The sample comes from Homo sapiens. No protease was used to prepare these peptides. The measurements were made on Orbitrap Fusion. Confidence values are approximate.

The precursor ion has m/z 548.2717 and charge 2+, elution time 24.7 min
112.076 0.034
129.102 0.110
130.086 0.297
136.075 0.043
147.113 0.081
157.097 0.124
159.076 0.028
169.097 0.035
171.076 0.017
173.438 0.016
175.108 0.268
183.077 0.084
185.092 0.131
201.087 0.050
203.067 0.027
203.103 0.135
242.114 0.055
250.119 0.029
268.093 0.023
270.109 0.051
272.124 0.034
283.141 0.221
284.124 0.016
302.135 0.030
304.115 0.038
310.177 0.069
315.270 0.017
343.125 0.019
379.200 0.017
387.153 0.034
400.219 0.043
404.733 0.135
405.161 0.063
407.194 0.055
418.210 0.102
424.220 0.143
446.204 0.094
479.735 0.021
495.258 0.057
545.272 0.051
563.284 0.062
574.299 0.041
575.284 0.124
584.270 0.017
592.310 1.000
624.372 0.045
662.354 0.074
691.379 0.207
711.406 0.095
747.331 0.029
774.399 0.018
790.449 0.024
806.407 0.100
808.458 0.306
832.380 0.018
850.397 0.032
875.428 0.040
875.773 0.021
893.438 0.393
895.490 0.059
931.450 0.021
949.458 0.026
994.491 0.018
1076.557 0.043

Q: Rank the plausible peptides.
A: TTSDVPANYK
Assignment confidence: very strong

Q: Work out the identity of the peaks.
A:
* 147.113 = y1
* 310.177 = y2
* 424.220 = y3
* 495.258 = y4
* 592.310 = y5
* 691.379 = y6
* 806.407 = y7
* 893.438 = y8
* 994.491 = y9
* 203.103 = b2
* 405.161 = b4
* 129.102 = y1-H2O
* 130.086 = y1-NH3
* 407.194 = y3-NH3
* 575.284 = y5-NH3
* 875.428 = y8-H2O
* 185.092 = b2-H2O
* 272.124 = b3-H2O
* 387.153 = b4-H2O
* 175.108 = a2
* 169.097 = int PA
* 203.067 = int SD
* 283.141 = int PAN
* 284.124 = int SDV-H2O
* 302.135 = int SDV
* 304.115 = int TSD
* 446.204 = int PANY
* 136.075 = imm. Y

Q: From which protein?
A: TBC1 domain family member 22B (TBC1D22B, Q9NU19), residues 117 to 126.

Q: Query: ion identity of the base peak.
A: The identity of the m/z 592.310 peak is y5: the last 5 residues (PANYK), charge 1+.

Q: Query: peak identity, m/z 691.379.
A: m/z 691.379 is labelled y6, which refers to the last 6 residues (VPANYK), charge 1+.